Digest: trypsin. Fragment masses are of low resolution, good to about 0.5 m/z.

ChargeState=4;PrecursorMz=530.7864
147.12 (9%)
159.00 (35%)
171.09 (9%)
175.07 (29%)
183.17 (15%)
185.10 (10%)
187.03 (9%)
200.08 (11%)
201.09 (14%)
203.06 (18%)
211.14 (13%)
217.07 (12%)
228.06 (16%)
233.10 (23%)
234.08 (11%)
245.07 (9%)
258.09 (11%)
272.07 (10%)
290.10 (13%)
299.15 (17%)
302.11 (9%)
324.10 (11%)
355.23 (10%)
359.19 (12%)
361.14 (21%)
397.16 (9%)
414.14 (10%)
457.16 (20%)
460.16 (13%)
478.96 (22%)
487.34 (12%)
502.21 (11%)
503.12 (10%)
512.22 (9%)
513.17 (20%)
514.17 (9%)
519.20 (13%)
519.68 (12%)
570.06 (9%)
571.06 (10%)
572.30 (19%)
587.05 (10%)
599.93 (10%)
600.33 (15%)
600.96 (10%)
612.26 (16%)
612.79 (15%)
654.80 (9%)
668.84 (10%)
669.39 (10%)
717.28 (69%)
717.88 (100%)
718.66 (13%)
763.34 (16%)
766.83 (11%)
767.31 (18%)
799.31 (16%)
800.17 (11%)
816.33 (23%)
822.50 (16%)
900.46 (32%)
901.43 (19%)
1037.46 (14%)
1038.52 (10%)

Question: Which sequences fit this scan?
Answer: SAMAVQVPLWHHYLQAIR
Conf.: 99%

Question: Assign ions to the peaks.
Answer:
| m/z | ion |
|---|---|
| 175.07 | y1 |
| 359.19 | y3 |
| 487.34 | y4 |
| 600.33 | y5 |
| 763.34 | y6 |
| 900.46 | y7 |
| 1037.46 | y8 |
| 519.20 | y8²⁺ |
| 612.26 | y9²⁺ |
| 668.84 | y10²⁺ |
| 717.88 | y11²⁺ |
| 766.83 | y12²⁺ |
| 290.10 | b3 |
| 361.14 | b4 |
| 460.16 | b5 |
| 272.07 | b3-H2O |
| 901.43 | y7 13C |
| 1038.52 | y8 13C |

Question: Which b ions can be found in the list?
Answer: b3, b4 and b5.

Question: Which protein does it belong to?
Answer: Protein mab-21-like 4 (MAB21L4, Q08AI8), residues 9 to 26.

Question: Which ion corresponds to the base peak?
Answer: Assignment for m/z 717.88: y11²⁺, i.e. the last 11 residues (PLWHHYLQAIR), charge 2+.

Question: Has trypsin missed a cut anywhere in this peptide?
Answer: No.